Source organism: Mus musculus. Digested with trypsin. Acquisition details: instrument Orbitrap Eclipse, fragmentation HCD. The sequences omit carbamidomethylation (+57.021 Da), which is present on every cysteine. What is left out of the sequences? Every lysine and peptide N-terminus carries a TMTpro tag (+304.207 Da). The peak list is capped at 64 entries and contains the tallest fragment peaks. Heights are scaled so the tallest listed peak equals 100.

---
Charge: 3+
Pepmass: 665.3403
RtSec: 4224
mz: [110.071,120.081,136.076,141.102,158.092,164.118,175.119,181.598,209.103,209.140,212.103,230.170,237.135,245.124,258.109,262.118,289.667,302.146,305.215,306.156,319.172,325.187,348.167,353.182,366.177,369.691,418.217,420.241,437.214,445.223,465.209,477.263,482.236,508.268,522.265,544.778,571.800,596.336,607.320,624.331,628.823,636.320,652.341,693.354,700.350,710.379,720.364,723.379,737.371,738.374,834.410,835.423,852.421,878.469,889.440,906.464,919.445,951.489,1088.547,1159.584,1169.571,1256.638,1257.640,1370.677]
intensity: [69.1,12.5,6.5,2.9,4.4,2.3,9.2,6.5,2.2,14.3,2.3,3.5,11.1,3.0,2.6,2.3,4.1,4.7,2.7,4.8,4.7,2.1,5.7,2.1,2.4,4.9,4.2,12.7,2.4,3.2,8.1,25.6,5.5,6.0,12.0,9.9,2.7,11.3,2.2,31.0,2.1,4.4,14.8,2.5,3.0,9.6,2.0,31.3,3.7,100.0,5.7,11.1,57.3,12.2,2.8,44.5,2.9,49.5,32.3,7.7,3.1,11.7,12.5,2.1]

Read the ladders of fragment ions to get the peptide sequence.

The precursor sits at m/z 665.3403 with charge 3+, so the neutral mass is 1992.999 Da.

Series: y; read from: C-terminus; start: water plus a proton (19.018):
y1 175.119: +156.101 = R
y3 319.172: +144.053 = a gap (could be G + S, in either order)
y4 482.236: +163.064 = Y
y6 652.341: +170.105 = a gap (could be A + V, or G + L/I, in either order)
y7 723.379: +71.038 = A
y8 852.421: +129.042 = E
y9 951.489: +99.068 = V
y10 1088.547: +137.058 = H
y11 1159.584: +71.037 = A
y12 1256.638: +97.054 = P
y13 1370.677: +114.039 = N
Gap from the last y ion to MH+: 623.33 = a stretch of undetermined residues

Starting from a proton (1.007), the b series reads from the N-terminus:
b1 420.241: +419.234 = D with the terminal +304.21
b2 477.263: +57.022 = G
b3 624.331: +147.068 = F
b4 738.374: +114.043 = N
b5 835.423: +97.049 = P
b6 906.464: +71.041 = A

Result: DGFNPAHVEA[gap 170.105]Y[gap 144.053]R, incomplete where a mass is shown.

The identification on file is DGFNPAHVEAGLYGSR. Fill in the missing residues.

Gap 170.105 -> GL (170.106)
Gap 144.053 -> GS (144.053)
Total: 1992.998 Da calculated, 1992.999 Da from the precursor.

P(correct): 99%
Ions assigned: 110.07: immonium H, 120.08: immonium F, 136.08: immonium Y, 158.09: y1-NH3, 175.12: y1, 209.10: internal AH, 209.14: internal HV-CO, 212.10: internal NP, 237.14: internal HV, 245.12: y2-NH3, 258.11: internal EAG, 262.12: internal FN, 302.15: y3-NH3, 305.22: whole tag, 306.16: internal PAH, 319.17: y3, 348.17: internal HVE-H2O, 366.18: internal HVE, 420.24: b1, 437.21: internal AHVE, 465.21: y4-NH3, 477.26: b2, 482.24: y4, 522.27: b7++, 544.78: y10++, 571.80: b8++, 596.34: a3, 624.33: b3, 628.82: y12++, 636.32: b9++, 652.34: y6, 700.35: b11++, 710.38: a4, 720.36: b4-H2O, 723.38: y7, 738.37: b4, 834.41: y8-H2O, 835.42: b5, 852.42: y8, 878.47: a6, 889.44: b6-NH3, 906.46: b6, 951.49: y9, 1088.55: y10, 1159.58: y11, 1256.64: y12, 1257.64: y12 isotope, 1370.68: y13